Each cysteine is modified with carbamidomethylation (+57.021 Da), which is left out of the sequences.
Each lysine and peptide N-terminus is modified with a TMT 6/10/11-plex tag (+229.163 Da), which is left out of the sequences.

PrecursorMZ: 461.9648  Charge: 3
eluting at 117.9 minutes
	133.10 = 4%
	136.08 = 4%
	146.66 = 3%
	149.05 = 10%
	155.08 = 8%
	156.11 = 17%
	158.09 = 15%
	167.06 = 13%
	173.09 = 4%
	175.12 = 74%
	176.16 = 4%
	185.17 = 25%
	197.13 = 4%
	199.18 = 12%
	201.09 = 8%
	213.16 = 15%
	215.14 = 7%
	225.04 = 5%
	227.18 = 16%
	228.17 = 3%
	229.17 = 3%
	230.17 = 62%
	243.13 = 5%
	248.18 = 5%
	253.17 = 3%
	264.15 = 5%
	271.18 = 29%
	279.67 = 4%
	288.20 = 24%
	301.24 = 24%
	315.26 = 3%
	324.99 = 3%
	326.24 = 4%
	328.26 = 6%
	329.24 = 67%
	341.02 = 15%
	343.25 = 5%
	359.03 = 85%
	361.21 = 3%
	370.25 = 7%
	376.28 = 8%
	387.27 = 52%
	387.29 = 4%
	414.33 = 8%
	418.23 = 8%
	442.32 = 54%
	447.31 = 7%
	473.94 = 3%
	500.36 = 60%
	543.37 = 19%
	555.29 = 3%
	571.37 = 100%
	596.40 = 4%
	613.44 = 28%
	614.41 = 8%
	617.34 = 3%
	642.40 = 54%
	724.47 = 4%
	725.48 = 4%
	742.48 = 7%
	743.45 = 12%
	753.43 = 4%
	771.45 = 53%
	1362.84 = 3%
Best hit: VLEAELLVLR - 0.99
Elemental formula: C61[13C]4H115N14[15N]O17 | Precursor mass error: +1.9 ppm | Share of listed intensity explained: 77% | Precursor neutral mass: 1382.873 Da | Residues the ladder does not order: none
Identified fragments:
158.09 → y1-NH3
173.09 → int. EA-CO
175.12 → y1
185.17 → int. LV-CO
199.18 → int. LL-CO
201.09 → int. EA
213.16 → int. LV
215.14 → int. LE-CO
227.18 → int. LL
230.17 → whole tag
243.13 → int. LE
271.18 → y2-NH3
288.20 → y2
301.24 → a1
326.24 → int. LLV
329.24 → b1
370.25 → y3-NH3
387.27 → y3
414.33 → a2
442.32 → b2
500.36 → y4
543.37 → a3
571.37 → b3
613.44 → y5
614.41 → a4
642.40 → b4
724.47 → y6-H2O
742.48 → y6
743.45 → a5
753.43 → b5-H2O
771.45 → b5

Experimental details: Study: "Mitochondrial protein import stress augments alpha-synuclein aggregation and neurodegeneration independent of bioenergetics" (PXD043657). Species of origin: Mus musculus. Conditions of this sample: material: spinal cord, Triton X-100 insoluble fraction; extract: 0.5% Triton X-100 insoluble fraction. Enzyme: trypsin. MS used: Orbitrap Fusion Lumos.